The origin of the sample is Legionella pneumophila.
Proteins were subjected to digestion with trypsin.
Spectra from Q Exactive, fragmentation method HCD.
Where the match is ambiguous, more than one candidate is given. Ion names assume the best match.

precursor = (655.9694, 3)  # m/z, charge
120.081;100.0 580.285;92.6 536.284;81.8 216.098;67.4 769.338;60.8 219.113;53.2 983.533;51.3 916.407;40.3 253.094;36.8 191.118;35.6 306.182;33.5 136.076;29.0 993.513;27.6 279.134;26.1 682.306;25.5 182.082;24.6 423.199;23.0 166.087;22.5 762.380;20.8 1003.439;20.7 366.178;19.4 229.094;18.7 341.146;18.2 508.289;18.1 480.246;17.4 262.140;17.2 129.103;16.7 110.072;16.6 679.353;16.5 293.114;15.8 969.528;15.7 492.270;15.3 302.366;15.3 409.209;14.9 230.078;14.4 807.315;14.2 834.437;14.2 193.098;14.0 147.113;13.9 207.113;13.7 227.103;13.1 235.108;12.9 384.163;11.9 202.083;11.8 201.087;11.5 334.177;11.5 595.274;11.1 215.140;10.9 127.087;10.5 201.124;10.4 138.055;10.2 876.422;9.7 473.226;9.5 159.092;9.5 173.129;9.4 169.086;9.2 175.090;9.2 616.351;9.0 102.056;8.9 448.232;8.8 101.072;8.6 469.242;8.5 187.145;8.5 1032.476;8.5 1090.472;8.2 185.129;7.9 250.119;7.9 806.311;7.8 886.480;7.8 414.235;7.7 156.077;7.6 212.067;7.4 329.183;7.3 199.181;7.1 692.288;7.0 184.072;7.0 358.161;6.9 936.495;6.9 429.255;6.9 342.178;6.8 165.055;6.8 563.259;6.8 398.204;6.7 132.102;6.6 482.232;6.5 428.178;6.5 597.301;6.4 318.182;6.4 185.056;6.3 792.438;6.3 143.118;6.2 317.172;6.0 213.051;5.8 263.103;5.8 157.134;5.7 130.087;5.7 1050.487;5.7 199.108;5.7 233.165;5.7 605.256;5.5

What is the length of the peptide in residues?
The peptide is 18 residues long.

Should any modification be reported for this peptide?
No, none.

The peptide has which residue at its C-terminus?
K (lysine).

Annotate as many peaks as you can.
| m/z | ion |
|---|---|
| 102.06 | immonium E |
| 110.07 | immonium H |
| 120.08 | immonium F |
| 129.10 | y1-H2O |
| 130.09 | y1-NH3 |
| 147.11 | y1 |
| 253.09 | b2 |
| 262.14 | y2 |
| 317.17 | b6²⁺ |
| 341.15 | int PEN |
| 366.18 | b3 |
| 409.21 | y3 |
| 423.20 | b4 |
| 428.18 | int PENS |
| 473.23 | b9-H2O²⁺ |
| 480.25 | y4 |
| 482.23 | b9²⁺ |
| 508.29 | a5 |
| 536.28 | b5 |
| 595.27 | y5 |
| 682.31 | y6 |
| 762.38 | b7 |
| 769.34 | y7 |
| 876.42 | b8 |
| 916.41 | y8 |
| 1003.44 | y9 |
| 1032.48 | b10-H2O |
| 1050.49 | b10 |
| 1090.47 | y10 |

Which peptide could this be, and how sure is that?
1) DHIGLPENSSFSSDAFDK: 99%